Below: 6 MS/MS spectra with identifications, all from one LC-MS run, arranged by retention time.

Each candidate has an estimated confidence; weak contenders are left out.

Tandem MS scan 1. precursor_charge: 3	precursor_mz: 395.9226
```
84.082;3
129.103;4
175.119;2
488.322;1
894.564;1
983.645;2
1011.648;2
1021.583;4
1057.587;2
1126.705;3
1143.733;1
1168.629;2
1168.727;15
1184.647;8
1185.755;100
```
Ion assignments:
y1 175.12
y4 488.32
b8 1011.65
b7-H2O 894.56
a8 983.65
precursor 1185.76
imm(K-NH3) 84.08
Putative IDs:
  RRKKEITVR (confidence 0.90)
Precursor error: -0.5 ppm
Explained intensity: 74%

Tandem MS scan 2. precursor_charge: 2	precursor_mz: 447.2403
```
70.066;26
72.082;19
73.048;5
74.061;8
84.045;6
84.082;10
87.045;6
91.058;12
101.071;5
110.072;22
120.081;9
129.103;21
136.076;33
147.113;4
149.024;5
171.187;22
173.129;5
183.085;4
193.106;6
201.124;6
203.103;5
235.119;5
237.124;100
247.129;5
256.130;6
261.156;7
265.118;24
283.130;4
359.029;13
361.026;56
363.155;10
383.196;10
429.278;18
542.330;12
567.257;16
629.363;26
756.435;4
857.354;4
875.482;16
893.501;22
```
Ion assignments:
y1 147.11
y2 261.16
y5 542.33
y6 629.36
b2 265.12
y1-H2O 129.10
a1 74.06
a2 237.12
SPA internal 256.13
imm(P) 70.07
imm(K-NH3) 84.08
imm(Y) 136.08
Putative IDs:
  TYSPALNK (confidence 0.95)
Precursor error: +0.7 ppm
Explained intensity: 46%

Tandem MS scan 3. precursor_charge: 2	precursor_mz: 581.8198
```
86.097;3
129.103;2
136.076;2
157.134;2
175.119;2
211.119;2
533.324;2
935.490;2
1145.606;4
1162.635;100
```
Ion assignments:
y1 175.12
y7 935.49
b2-NH3 211.12
precursor 1162.64
imm(L/I) 86.10
imm(Y) 136.08
Putative IDs:
  ARLQEIYNR (confidence 0.90)
Precursor error: -0.4 ppm
Explained intensity: 92%

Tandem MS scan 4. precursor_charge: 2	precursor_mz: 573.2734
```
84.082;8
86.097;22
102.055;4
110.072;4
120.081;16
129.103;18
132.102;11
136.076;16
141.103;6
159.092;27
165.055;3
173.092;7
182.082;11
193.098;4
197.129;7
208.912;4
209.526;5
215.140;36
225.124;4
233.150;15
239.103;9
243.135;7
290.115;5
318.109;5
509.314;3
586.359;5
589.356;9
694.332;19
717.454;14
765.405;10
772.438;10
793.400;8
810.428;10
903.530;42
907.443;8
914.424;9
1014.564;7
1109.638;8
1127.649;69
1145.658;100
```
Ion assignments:
y1 182.08
y2 239.10
b5 694.33
b6 793.40
b7 907.44
a6 765.41
imm(E) 102.06
imm(F) 120.08
imm(Y) 136.08
Putative IDs:
  FRFENVNGY (confidence 0.90)
Precursor error: +1.8 ppm
Explained intensity: 17%

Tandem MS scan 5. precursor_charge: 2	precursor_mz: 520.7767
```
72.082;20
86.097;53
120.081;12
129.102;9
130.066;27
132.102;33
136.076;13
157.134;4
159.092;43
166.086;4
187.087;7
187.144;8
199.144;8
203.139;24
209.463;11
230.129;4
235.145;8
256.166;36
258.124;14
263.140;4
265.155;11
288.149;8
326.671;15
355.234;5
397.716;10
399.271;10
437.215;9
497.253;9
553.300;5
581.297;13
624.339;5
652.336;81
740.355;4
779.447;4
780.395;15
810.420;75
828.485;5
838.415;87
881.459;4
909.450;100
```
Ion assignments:
y1 132.10
y2 203.14
b2 288.15
b5 581.30
b6 652.34
b6 2+ 326.67
b7 838.42
b8 909.45
a5 553.30
a6 624.34
a7 810.42
a8 881.46
AW-CO internal 230.13
AW internal 258.12
imm(V) 72.08
imm(L/I) 86.10
imm(W) 159.09
Putative IDs:
  MRHGVAWAL (confidence 0.99)
Precursor error: +0.3 ppm
Explained intensity: 71%

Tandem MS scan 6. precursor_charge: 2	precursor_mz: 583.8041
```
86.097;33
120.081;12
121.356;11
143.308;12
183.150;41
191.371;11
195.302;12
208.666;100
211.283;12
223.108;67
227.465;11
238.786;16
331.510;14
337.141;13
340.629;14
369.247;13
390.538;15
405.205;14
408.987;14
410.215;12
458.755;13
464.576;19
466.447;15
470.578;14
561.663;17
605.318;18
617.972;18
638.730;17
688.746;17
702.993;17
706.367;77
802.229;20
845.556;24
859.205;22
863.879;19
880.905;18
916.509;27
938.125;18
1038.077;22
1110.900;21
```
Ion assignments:
y4 605.32
y5 706.37
y7 916.51
y7 2+ 458.76
a2 223.11
imm(L/I) 86.10
imm(F) 120.08
Putative IDs:
  SYPITPWRF (confidence 0.90)
Precursor error: +1.4 ppm
Explained intensity: 28%

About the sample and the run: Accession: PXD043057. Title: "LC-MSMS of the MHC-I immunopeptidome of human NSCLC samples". The sample under study is from Homo sapiens. Sample conditions: material: lung tumor tissue; clinical group: non-small cell lung carcinoma; extract: MHC class I immunoprecipitation (W6/32), eluted peptides. Was there a digestion step? No, the peptides were measured without protease treatment. Instrument: orbitrap.